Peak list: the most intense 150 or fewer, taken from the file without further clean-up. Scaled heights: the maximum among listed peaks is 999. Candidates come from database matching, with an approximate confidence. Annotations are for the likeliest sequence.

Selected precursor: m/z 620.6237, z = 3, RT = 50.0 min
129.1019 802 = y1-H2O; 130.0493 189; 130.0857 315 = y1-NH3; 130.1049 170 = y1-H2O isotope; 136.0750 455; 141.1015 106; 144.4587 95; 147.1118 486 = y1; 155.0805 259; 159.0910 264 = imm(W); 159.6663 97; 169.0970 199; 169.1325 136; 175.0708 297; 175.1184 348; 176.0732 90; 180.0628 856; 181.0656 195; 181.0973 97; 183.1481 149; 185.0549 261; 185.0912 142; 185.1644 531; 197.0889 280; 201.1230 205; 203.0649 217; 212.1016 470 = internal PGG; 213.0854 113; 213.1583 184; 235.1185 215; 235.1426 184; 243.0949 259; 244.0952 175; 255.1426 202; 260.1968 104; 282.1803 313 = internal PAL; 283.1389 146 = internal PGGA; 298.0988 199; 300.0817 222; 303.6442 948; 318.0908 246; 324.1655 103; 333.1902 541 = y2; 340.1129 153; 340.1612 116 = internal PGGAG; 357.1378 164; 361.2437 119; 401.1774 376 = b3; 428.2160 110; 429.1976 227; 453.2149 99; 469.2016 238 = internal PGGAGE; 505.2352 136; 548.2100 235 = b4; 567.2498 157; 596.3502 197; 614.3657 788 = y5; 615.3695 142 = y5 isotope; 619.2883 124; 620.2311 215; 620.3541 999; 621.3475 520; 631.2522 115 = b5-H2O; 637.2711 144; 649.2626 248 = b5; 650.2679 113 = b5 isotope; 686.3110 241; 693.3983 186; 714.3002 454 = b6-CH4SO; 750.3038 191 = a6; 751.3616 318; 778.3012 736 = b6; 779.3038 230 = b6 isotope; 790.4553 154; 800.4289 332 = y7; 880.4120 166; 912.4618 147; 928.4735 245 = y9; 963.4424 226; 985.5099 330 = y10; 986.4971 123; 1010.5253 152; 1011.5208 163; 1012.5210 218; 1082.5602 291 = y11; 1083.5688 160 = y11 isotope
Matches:
- REDM[+15.9949]TEPGGAGEPALWK (confidence 99%)
Modifications: oxidation on M4 | Formula: C79H122N22O28S | Precursor mass error: -1.4 ppm | Intensity explained: 39% | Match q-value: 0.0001 | Protein: Tudor and KH domain-containing protein (TDRKH, Q9Y2W6) | Residues: 222-238 | Precursor neutral mass: 1858.849 Da | Order not fixed by the main ion series: R1-D3, G9-A10, G11-E12, P13-L15

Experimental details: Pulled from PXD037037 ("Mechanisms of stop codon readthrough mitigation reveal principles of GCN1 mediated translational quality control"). Organisms in this study: Caenorhabditis elegans and Homo sapiens. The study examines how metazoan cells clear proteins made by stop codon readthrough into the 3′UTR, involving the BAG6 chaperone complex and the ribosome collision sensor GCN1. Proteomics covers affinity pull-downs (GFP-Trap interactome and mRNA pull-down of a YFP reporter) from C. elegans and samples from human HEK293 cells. Protease for the digest: trypsin. Instrument: Q Exactive HF; fragmentation: HCD.